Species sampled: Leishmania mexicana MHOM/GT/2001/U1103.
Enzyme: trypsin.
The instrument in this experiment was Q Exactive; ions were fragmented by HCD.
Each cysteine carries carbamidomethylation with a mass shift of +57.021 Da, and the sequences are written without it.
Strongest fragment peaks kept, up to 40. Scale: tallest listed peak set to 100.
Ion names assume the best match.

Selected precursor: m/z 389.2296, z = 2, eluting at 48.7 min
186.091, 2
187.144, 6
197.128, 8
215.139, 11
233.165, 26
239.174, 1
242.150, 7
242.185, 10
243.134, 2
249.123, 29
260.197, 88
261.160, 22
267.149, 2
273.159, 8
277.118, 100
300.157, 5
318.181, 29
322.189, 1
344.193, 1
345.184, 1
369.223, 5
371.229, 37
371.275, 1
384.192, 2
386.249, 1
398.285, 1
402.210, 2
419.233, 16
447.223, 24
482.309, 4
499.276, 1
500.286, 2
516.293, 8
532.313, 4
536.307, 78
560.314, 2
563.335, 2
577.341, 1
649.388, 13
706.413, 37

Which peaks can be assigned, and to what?
277.118 int FE
260.197 y2
536.307 y4
706.413 y6
371.229 y3-H2O
249.123 int FE-CO
318.181 int GLF
233.165 int LF-CO
447.223 int GLFE
261.160 int LF
649.388 y5
215.139 int EI-CO
242.185 y2-H2O
242.150 b3
243.134 int EI

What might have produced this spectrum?
AGLFEIK
Assignment confidence: very likely
Other possibilities: none

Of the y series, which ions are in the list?
y2, y4, y5 and y6.

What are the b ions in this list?
b3.